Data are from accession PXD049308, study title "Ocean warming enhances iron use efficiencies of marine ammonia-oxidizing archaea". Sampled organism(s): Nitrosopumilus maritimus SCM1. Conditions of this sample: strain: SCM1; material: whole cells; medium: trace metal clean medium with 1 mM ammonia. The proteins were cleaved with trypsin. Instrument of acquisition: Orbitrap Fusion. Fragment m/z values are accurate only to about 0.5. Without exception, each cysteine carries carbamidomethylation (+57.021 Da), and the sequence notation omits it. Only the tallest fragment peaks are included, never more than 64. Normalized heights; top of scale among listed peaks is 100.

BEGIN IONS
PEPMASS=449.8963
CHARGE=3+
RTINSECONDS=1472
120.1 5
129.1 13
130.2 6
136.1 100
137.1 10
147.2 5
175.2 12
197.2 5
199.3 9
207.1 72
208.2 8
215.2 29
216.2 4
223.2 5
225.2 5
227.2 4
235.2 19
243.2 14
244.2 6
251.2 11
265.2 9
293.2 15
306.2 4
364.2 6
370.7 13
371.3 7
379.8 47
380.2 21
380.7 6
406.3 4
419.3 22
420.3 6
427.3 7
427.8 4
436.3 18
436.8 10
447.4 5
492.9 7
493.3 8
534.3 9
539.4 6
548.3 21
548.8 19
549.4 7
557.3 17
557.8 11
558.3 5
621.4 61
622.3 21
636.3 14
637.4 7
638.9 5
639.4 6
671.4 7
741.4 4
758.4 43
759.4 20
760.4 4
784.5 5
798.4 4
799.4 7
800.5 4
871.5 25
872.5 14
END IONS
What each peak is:
y1 +R: 175.2
y2 +M: 306.2
y3 +I: 419.3
y4 +D: 534.3
y5 +S: 621.4
y6 +H: 758.4
y6 2+: 379.8
y7 +L: 871.5
y7 2+: 436.3
y8 2+ +I: 492.9
y9 2+ +E: 557.3
y10 2+ +Y: 638.9
b2 +AY: 235.2
y6-NH3: 741.4
y6-H2O 2+: 370.7
y9-H2O 2+: 548.3
a2: 207.1
immonium Y: 136.1
y3 isotope: 420.3
y5 isotope: 622.3
y6 isotope: 759.4
y7 isotope: 872.5
Peptide call: AYEILHSDIMR (confidence 99%)
PTMs: none
Chemical formula: C59H94N16O18S
Intensity explained: 62%
Bond coverage: 10 of 10
Protein: CASTOR ACT domain-containing protein (Nmar_0009, A9A500)
Protein's organism: Nitrosopumilus maritimus
Neutral mass: 1346.667 Da